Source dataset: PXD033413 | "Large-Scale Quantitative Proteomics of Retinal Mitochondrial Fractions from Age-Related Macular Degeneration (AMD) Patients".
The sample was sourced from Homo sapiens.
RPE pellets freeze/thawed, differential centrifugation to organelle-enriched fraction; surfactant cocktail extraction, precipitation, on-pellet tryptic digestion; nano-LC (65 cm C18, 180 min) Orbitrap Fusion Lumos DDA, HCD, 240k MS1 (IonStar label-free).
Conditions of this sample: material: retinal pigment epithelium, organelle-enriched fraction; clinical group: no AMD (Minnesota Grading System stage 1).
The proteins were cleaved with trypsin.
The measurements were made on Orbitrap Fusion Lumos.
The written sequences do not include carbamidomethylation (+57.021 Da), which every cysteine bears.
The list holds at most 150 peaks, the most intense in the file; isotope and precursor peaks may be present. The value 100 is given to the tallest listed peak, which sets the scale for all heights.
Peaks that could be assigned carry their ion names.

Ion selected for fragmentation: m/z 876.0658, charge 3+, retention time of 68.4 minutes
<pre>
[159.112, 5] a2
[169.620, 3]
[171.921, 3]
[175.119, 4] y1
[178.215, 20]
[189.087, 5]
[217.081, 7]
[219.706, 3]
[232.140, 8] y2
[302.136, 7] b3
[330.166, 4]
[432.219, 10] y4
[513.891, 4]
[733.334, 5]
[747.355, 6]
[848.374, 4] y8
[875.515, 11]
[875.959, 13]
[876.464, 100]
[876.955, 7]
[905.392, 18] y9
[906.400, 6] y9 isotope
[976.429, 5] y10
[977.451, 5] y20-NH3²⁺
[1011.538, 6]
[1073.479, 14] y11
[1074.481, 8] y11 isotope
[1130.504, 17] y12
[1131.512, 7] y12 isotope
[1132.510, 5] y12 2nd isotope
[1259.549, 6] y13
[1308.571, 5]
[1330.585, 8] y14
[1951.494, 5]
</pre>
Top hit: SVDAEGPLGDNIQAEGPAGDSVDAEGR
Conf.: good, 90%
Formula: C106H168N32O46 | Calculated mass: 2625.1790 Da | Explained intensity: 40% | Cleavages seen: 11 of 26 | Peptide ends: one end was not made by the enzyme | Residues the ladder does not order: S1-D3, A4-Q13, D20-D23, A24-E25